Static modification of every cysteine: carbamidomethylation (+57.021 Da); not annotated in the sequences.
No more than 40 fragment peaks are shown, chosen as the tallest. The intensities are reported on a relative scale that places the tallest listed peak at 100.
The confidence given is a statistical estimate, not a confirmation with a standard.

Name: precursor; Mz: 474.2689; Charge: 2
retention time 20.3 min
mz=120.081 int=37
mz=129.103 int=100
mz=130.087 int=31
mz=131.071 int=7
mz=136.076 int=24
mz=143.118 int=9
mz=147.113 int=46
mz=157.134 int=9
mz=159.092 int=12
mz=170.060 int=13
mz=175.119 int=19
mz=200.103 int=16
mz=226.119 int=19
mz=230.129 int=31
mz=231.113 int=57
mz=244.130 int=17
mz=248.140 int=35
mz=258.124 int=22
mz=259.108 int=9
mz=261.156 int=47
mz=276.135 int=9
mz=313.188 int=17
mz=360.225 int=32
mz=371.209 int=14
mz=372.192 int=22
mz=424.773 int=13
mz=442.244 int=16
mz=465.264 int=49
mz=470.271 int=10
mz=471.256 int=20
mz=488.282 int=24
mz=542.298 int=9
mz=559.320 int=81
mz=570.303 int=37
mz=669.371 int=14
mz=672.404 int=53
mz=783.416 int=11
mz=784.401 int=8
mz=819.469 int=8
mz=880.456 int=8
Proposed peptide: QFLAQVNK - very high
Calculated monoisotopic mass: 946.5236 Da
Intensity explained: 78%
Protein's organism: Homo sapiens
Neutral mass: 946.523 Da
Residues the ladder does not order: none
Fragment assignments:
immonium F	120.081
y1-H2O+	129.103
y1-NH3+	130.087
y1+	147.113
internal AQ	200.103
y2-NH3+	244.130
a2+	248.140
b2-H2O+	258.124
b2-NH3+	259.108
y2+	261.156
b2+	276.135
internal LAQ	313.188
y3+	360.225
b3-H2O+	371.209
b3-NH3+	372.192
b4-H2O+	442.244
precursor-H2O++	465.264
y4-H2O+	470.271
y4-NH3+	471.256
y4+	488.282
y5-NH3+	542.298
y5+	559.320
b5-H2O+	570.303
b6-H2O+	669.371
y6+	672.404
b7-H2O+	783.416
b7-NH3+	784.401
y7+	819.469

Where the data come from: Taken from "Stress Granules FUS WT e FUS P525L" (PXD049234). The sample under study is from Homo sapiens. Recorded for this sample: material: stress granule immunoprecipitate; genotype: FUS P525L; treatment: anti-GFP pull-down (GFP-G3BP1); stress: sodium arsenite 0.5 mM. Proteins were subjected to digestion with trypsin. Fragmentation was carried out by HCD, with Orbitrap Exploris 480 as the instrument.